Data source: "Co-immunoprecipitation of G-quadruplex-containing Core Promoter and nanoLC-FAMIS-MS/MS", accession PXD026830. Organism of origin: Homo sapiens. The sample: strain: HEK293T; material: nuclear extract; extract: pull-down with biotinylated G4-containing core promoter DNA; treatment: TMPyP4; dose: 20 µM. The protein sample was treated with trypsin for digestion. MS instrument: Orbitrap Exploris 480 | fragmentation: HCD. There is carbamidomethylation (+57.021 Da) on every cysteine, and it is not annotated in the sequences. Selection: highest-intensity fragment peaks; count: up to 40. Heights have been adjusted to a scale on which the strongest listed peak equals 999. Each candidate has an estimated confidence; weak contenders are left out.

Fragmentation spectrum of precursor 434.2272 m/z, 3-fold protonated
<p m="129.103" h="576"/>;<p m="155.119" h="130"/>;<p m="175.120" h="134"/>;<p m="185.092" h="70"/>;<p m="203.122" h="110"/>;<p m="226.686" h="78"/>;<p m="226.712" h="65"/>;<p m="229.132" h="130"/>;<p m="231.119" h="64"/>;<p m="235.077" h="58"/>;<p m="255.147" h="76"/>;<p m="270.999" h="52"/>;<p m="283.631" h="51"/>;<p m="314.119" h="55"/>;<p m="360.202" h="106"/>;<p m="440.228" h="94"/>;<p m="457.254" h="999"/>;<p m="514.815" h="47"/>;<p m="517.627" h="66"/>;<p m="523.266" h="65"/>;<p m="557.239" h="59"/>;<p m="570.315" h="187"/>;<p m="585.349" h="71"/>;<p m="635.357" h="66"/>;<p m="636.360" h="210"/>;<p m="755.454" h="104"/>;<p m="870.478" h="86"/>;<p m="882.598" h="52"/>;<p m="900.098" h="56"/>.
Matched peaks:
175.120	y1
185.092	b2
229.132	y4++
235.077	int(SM(ox))
314.119	b3-H2O
360.202	y3
440.228	y4-NH3
457.254	y4
585.349	y5
755.454	y7
870.478	y8
Rank 1: PSM(ox)VDGLKPGQR, almost certain
Mods: oxidation on M3
Calculated monoisotopic mass: 1299.6605 Da
Precursor error: -0.6 ppm
Share of listed intensity explained: 49%
Protein's organism: Homo sapiens
Peptide ends: one end was not made by the enzyme
Residues the ladder does not order: P1-S2, M3-V4, G6-L7, G10-Q11